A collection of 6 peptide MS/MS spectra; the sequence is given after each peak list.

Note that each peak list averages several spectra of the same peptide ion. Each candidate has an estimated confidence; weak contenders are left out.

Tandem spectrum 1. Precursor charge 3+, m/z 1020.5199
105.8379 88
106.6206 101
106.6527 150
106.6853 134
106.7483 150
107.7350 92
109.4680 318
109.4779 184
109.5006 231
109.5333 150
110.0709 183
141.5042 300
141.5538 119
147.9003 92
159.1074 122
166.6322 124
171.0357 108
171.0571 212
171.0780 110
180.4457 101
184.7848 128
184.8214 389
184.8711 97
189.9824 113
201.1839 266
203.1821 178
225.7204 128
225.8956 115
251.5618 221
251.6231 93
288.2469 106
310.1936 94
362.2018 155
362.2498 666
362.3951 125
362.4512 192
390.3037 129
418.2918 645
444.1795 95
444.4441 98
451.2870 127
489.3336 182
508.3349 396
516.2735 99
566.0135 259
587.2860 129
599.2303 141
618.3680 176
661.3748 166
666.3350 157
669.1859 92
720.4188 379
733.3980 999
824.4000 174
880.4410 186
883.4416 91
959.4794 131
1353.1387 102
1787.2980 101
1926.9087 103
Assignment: [+304.2054]-IAEDPEEQDAESVLVLHC[+57.0215]PDGK[+304.2054]
Assignment confidence: 90%
Modifications: an iTRAQ 8-plex tag on the N-terminus, carbamidomethylation on C18 and an iTRAQ 8-plex tag on K22; Matched intensity: 31%; Bonds covered: 8 of 21; Stretches of unproven order: P5-E6, E7-H17, P19-D20, G21-K22
Identified fragments: 110.0709: immonium H, 390.3037: a1, 418.2918: b1, 489.3336: b2, 508.3349: y2, 599.2303: internal-PEEQD, 618.3680: b3, 720.4188: y4, 733.3980: b4, 880.4410: y5, 959.4794: b6

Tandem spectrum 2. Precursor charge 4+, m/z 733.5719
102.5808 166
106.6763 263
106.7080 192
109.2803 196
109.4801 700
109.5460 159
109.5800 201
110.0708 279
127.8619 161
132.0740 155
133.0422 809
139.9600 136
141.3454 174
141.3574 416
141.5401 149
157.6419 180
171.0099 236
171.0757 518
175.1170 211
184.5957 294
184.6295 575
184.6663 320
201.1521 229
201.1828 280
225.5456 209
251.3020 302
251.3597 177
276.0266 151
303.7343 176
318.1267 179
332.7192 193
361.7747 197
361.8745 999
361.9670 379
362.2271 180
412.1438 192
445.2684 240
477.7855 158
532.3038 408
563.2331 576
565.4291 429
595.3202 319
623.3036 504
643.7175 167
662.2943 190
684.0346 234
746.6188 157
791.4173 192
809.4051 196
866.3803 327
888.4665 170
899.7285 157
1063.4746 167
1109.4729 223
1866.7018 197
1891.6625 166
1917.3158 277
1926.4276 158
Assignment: [+304.2054]-GTC[+57.0215]VSASNC[+57.0215]ANVC[+57.0215]HNEGFVGGNC[+57.0215]R
Assignment confidence: 90%
Modifications: an iTRAQ 8-plex tag on the N-terminus, carbamidomethylation on C3, carbamidomethylation on C9, carbamidomethylation on C13 and carbamidomethylation on C23; Matched intensity: 25%; Bonds covered: 8 of 23; Stretches of unproven order: T2-C3, V4-S5, A6-H14, N15-E16, G17-F18, G20-C23
Identified fragments: 110.0708: immonium H, 133.0422: immonium C(cam), 175.1170: y1, 362.2271: b1, 445.2684: b2-H2O, 563.2331: y5, 595.3202: a3, 623.3036: b3, 662.2943: y6, 809.4051: b5, 866.3803: y8, 1109.4729: y10

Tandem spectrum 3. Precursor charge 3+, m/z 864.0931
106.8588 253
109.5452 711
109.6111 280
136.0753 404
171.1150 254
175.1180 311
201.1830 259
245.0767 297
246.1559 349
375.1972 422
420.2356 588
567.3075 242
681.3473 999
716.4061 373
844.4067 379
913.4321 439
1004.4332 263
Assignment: [+304.2054]-DFNYC[+57.0215]VIDEVDSILIDEAR
Assignment confidence: 99%
Modifications: an iTRAQ 8-plex tag on the N-terminus and carbamidomethylation on C5; Matched intensity: 68%; Bonds covered: 9 of 18; Stretches of unproven order: V6-I13, L14-D16
Identified fragments: 136.0753: immonium Y, 175.1180: y1, 245.0767: internal-DE, 246.1559: y2, 375.1972: y3, 420.2356: b1, 567.3075: b2, 681.3473: b3, 716.4061: y6, 844.4067: b4, 1004.4332: b5

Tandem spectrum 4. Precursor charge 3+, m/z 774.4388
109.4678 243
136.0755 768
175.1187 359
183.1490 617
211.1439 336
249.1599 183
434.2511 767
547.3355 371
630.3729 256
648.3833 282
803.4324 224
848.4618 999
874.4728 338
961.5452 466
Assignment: [+304.2054]-EITAELPIYLANSLNSLR
Assignment confidence: 90%
Modifications: an iTRAQ 8-plex tag on the N-terminus; Matched intensity: 93%; Bonds covered: 8 of 17; Stretches of unproven order: A4-E5, P7-L10, N12-L17
Identified fragments: 136.0755: immonium Y, 175.1187: y1, 183.1490: internal-LP-CO, 211.1439: internal-LP, 434.2511: b1, 547.3355: b2, 630.3729: b3-H2O, 648.3833: b3, 803.4324: y7, 848.4618: b5, 874.4728: y8, 961.5452: b6

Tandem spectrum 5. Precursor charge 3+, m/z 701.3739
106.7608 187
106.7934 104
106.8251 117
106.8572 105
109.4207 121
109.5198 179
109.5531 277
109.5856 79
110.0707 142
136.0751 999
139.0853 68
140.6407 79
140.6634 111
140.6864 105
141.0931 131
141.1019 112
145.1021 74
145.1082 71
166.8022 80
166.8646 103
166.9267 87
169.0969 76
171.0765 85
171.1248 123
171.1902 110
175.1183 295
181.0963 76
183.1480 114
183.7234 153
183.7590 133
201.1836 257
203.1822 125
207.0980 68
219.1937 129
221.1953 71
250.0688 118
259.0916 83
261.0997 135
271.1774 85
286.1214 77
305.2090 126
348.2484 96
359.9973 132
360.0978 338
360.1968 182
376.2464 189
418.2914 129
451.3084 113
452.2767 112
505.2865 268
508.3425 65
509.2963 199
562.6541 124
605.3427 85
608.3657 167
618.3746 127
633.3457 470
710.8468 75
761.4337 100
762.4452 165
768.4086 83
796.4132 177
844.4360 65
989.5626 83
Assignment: [+304.2054]-AEQYLADSGTPYTIIR
Assignment confidence: 90%
Modifications: an iTRAQ 8-plex tag on the N-terminus; Matched intensity: 33%; Bonds covered: 6 of 15; Stretches of unproven order: L5-T10, P11-I15
Identified fragments: 136.0751: immonium Y, 175.1183: y1, 271.1774: y2-NH3, 305.2090: tag ion, 348.2484: a1, 376.2464: b1, 505.2865: b2, 605.3427: a3, 633.3457: b3, 762.4452: y6, 768.4086: a4, 796.4132: b4

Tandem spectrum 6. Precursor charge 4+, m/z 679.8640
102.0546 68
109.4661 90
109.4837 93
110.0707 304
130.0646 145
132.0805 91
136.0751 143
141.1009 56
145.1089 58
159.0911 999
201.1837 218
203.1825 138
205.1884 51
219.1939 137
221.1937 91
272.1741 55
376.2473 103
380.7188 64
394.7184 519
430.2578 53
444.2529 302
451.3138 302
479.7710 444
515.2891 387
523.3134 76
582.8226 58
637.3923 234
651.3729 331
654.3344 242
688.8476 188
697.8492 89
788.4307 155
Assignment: [+304.2054]-AFQHVAAYDSAVSEWLWK[+304.2054]
Assignment confidence: 99%
Modifications: an iTRAQ 8-plex tag on the N-terminus and an iTRAQ 8-plex tag on K18; Matched intensity: 78%; Bonds covered: 11 of 17; Stretches of unproven order: Y8-D9, A11-L16
Identified fragments: 102.0546: immonium E, 110.0707: immonium H, 136.0751: immonium Y, 159.0911: immonium W, 376.2473: b1, 394.7184: b4^2, 444.2529: b5^2, 451.3138: y1, 479.7710: b6^2, 515.2891: b7^2, 523.3134: b2, 637.3923: y2, 651.3729: b3, 654.3344: b9^2, 688.8476: b10-H2O^2, 697.8492: b10^2, 788.4307: b4

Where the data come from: Origin (species): Arabidopsis thaliana. The experiment used HCD for fragmentation.